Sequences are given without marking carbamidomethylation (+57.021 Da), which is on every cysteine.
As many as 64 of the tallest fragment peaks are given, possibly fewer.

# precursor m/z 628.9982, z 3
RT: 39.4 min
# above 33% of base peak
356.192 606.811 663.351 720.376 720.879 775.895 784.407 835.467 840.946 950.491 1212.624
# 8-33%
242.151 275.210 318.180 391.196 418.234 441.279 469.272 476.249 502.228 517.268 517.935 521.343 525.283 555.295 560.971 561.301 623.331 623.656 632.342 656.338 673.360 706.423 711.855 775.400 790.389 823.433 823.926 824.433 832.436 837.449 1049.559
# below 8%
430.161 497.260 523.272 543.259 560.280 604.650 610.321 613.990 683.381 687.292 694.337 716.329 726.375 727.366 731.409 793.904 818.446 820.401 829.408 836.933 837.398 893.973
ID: GFLQNIYVDEGQFVKK (confidence 99%)
Error: -2.9 ppm
Share of listed intensity explained: 78%
Bond coverage: 11 of 15
Order not fixed by the main ion series: G1-F2, G11-Q12, F13-V14
Annotation: 242.151 is internal LQ; 275.210 is y2; 318.180 is b3; 356.192 is internal LQN; 391.196 is internal NIY; 418.234 is y7++; 469.272 is internal LQNI; 521.343 is y4; 523.272 is y13+++; 525.283 is y9++; 543.259 is b5-NH3; 560.280 is b5; 560.971 is y14+++; 606.811 is y10++; 656.338 is b6-NH3; 663.351 is y11++; 673.360 is b6; 706.423 is y6; 711.855 is y12-NH3++; 720.376 is y12++; 720.879 is y12++ isotope; 775.400 is y13-H2O++; 775.895 is y13-NH3++; 784.407 is y13++; 818.446 is y7-NH3; 832.436 is y14-NH3++; 835.467 is y7; 840.946 is y14++; 950.491 is y8; 1049.559 is y9; 1212.624 is y10

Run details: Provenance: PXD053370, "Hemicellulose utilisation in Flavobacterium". This one is from Flavobacterium sp. F52. Recorded for this sample: material: whole cells; medium: minimal A medium with glucose. Digestion: trypsin. Analysis was carried out on Orbitrap Fusion.